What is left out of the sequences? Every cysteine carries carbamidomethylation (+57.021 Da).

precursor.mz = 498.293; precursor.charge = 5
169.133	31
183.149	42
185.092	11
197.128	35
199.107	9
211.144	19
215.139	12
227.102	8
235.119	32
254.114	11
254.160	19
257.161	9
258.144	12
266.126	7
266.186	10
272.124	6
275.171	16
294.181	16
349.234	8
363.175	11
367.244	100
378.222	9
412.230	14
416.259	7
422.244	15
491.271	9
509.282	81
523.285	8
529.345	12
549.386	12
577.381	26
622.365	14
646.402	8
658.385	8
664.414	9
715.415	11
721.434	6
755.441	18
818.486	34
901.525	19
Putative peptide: RPIPISTTAPPVQTPLPVIPHQK [highly likely, 90%]
Molecular formula: C115H191N31O30; Calculated monoisotopic mass: 2486.4373 Da; Matched intensity: 79%; Protein's organism: Homo sapiens; Order not fixed by the main ion series: R1-P2, P4-I5, T7-L16, Q22-K23
Peak assignments:
ion	m/z
internal-PV-CO	169.133
internal-PI-CO	183.149
internal-PV	197.128
internal-TP	199.107
internal-PI	211.144
internal-PH	235.119
b2	254.160
y2-H2O	257.161
y2-NH3	258.144
internal-HQ	266.126
y2	275.171
internal-PPV	294.181
b3-H2O	349.234
internal-PHQ	363.175
b3	367.244
y3	412.230
y4-H2O	491.271
y4	509.282
internal-PPVQT	523.285
a5	549.386
b5	577.381
y5	622.365
b6-H2O	646.402
b6	664.414
y6	721.434
y7	818.486

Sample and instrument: organism=Homo sapiens. Proteolysis: trypsin. Fragmentation was done with HCD.